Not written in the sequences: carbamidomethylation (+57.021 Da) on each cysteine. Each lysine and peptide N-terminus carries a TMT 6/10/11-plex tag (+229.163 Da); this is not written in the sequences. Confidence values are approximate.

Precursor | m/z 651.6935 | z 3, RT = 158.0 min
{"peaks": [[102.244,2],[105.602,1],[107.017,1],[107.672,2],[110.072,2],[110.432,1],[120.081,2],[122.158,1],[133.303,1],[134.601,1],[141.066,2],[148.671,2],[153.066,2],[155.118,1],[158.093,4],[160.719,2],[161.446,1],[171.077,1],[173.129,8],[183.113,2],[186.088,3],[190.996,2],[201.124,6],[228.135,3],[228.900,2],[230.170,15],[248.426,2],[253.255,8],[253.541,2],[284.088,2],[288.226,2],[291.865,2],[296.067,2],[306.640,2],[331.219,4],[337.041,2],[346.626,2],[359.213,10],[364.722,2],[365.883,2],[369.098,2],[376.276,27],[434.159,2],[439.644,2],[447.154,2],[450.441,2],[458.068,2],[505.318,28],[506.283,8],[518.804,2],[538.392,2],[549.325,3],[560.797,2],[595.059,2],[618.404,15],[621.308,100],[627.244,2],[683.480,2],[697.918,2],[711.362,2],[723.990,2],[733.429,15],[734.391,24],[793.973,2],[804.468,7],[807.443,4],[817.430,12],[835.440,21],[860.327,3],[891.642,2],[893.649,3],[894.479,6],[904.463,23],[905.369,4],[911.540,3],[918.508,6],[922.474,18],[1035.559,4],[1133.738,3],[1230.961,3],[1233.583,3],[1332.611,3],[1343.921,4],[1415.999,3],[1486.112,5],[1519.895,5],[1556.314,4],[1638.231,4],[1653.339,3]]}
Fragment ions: 621.308 -> b3 | 505.318 -> y2 | 376.276 -> y1 | 734.391 -> b4 | 904.463 -> b6-18 | 835.440 -> b5 | 922.474 -> b6 | 618.404 -> y3 | 733.429 -> y4 | 230.170 -> cleaved tag | 817.430 -> b5-18 | 359.213 -> b1 | 506.283 -> b2 | 173.129 -> internal-SL-28 | 804.468 -> y5 | 201.124 -> internal-SL | 894.479 -> a6 | 918.508 -> y6 | 331.219 -> a1 | 807.443 -> a5 | 158.093 -> internal-NA-28 | 1035.559 -> b7 | 228.135 -> internal-LN | 186.088 -> internal-NA | 183.113 -> internal-SL-18 | 120.081 -> F immonium
Peptide call: EFDLTSLNADLEK
How sure: very strong, 99%
Other contenders: none
Mods: only the fixed ones
Elemental formula: C81[13C]8H143N17[15N]2O29
Precursor error: +4.0 ppm
Cleavage: one end was not made by the enzyme

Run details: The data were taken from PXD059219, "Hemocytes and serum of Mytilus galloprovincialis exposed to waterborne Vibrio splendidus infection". Sample organism: Mytilus galloprovincialis. Proteolytic enzyme: trypsin. MS instrument: LTQ Orbitrap Elite.